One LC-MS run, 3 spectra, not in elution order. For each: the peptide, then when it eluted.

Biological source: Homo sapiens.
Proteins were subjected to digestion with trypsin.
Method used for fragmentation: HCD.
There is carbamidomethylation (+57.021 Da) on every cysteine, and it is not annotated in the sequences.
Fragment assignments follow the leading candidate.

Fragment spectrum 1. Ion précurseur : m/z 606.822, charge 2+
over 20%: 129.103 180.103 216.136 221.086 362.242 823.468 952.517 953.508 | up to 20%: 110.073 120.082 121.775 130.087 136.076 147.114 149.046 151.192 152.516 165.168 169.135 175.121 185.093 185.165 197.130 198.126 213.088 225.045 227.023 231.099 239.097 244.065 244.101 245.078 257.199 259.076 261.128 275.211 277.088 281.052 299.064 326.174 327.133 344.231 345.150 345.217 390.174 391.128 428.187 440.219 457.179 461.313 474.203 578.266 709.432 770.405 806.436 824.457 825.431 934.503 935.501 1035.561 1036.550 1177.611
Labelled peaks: 147.114 [y1]; 275.211 [y2]; 362.242 [y3]; 461.313 [y4]; 709.432 [y6]; 823.468 [y7]; 952.517 [y8]; 261.128 [b2]; 390.174 [b3]; 129.103 [y1-H2O]; 130.087 [y1-NH3]; 257.199 [y2-H2O]; 344.231 [y3-H2O]; 345.217 [y3-NH3]; 806.436 [y7-NH3]; 934.503 [y8-H2O]; 935.501 [y8-NH3]; 1035.561 [y9-CH4SO]; 197.130 [b2-CH4SO]; 326.174 [b3-CH4SO]; 440.219 [b4-CH4SO]; 391.128 [int(M[+15.9949]EN)]; 120.082 [imm(F)]
Sequence: LM[+15.9949]ENTFVSKK
Confidence: very strong, 99%
Eluted at 24.9 min

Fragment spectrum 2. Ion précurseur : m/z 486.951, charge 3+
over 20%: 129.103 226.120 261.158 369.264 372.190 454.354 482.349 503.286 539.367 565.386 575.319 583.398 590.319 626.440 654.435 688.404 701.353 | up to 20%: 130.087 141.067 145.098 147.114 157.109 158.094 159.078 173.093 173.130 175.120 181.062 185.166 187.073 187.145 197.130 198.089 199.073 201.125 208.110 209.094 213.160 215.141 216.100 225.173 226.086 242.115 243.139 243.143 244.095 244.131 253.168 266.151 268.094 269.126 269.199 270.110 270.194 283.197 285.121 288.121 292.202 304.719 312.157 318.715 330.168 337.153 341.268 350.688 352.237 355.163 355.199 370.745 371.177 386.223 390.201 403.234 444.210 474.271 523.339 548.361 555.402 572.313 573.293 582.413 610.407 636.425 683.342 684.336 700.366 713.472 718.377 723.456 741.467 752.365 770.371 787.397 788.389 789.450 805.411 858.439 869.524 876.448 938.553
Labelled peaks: 147.114 [y1]; 261.158 [y2]; 390.201 [y3]; 503.286 [y4]; 590.319 [y5]; 718.377 [y6]; 805.411 [y7]; 876.448 [y8]; 270.194 [b2]; 369.264 [b3]; 482.349 [b4]; 583.398 [b5]; 292.202 [b5^2]; 654.435 [b6]; 741.467 [b7]; 869.524 [b8]; 129.103 [y1-H2O]; 130.087 [y1-NH3]; 244.131 [y2-NH3]; 372.190 [y3-H2O]; 243.139 [y4-H2O^2]; 572.313 [y5-H2O]; 573.293 [y5-NH3]; 700.366 [y6-H2O]; 701.353 [y6-NH3]; 350.688 [y6-H2O^2]; 787.397 [y7-H2O]; 788.389 [y7-NH3]; 858.439 [y8-H2O]; 253.168 [b2-NH3]; 352.237 [b3-NH3]; 565.386 [b5-H2O]; 283.197 [b5-H2O^2]; 636.425 [b6-H2O]; 318.715 [b6-H2O^2]; 723.456 [b7-H2O]; 938.553 [b9-H2O]; 341.268 [a3]; 454.354 [a4]; 555.402 [a5]; 626.440 [a6]; 713.472 [a7]; 141.067 [int(AS-H2O)]; 145.098 [int(TA-CO)]; 159.078 [int(AS)]; 173.093 [int(TA)]; 173.130 [int(SL-CO)]; 185.166 [int(LV-CO)]; 187.145 [int(IT-CO)]; 197.130 [int(IT-H2O)]; 198.089 [int(SQ-H2O)]; 201.125 [int(SL)]; 213.160 [int(LV)]; 215.141 [int(IT)]; 216.100 [int(SQ)]; 226.086 [int(EN-H2O)]; 244.095 [int(EN)]; 312.157 [int(SLE-H2O)]; 330.168 [int(SLE)]; 444.210 [int(SLEN)]
Sequence: RLVITASQSLENK
Confidence: very strong, 99%
Eluted at 33.3 min

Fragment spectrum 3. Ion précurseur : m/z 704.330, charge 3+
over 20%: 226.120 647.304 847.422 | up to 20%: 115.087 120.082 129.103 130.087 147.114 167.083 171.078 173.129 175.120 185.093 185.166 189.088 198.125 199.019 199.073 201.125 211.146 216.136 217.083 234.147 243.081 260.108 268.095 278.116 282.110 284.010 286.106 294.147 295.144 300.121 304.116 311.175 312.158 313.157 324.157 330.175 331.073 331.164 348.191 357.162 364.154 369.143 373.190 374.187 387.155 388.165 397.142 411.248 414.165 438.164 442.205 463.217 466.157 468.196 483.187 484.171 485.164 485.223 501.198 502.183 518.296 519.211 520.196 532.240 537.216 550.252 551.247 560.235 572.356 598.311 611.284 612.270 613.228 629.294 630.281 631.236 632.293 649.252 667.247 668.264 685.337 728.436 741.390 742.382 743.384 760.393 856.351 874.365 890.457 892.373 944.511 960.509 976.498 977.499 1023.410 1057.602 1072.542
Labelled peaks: 147.114 [y1]; 234.147 [y2]; 348.191 [y3]; 463.217 [y4]; 550.252 [y5]; 647.304 [y6]; 324.157 [y6^2]; 760.393 [y7]; 847.422 [y8]; 960.509 [y9]; 217.083 [b2]; 304.116 [b3]; 520.196 [b5]; 892.373 [b8]; 1023.410 [b9]; 129.103 [y1-H2O]; 130.087 [y1-NH3]; 216.136 [y2-H2O]; 330.175 [y3-H2O]; 331.164 [y3-NH3]; 532.240 [y5-H2O]; 629.294 [y6-H2O]; 630.281 [y6-NH3]; 742.382 [y7-H2O]; 199.073 [b2-H2O]; 286.106 [b3-H2O]; 387.155 [b4-H2O]; 502.183 [b5-H2O]; 649.252 [b6-H2O]; 874.365 [b8-H2O]; 189.088 [a2]; 167.083 [int(PS-H2O)]; 173.129 [int(LS-CO)]; 185.093 [int(PS)]; 198.125 [int(PQ-CO)]; 201.125 [int(LS)]; 211.146 [int(LP)]; 226.120 [int(PQ)]; 260.108 [int(QM)]; 282.110 [int(PSD-H2O)]; 300.121 [int(PSD)]; 357.162 [int(PQM)]; 364.154 [int(TDF)]; 373.190 [int(FPQ)]; 388.165 [int(QMQ)]; 414.165 [int(PSDN)]; 485.223 [int(PQMQ)]; 501.198 [int(PSDNS)]; 598.311 [int(PQMQL)]; 685.337 [int(PQMQLS)]; 120.082 [imm(F)]
Sequence: N[+0.9840]TSTDFPQMQLSLPSDNSK
Confidence: very strong, 99%
Eluted at 52.2 min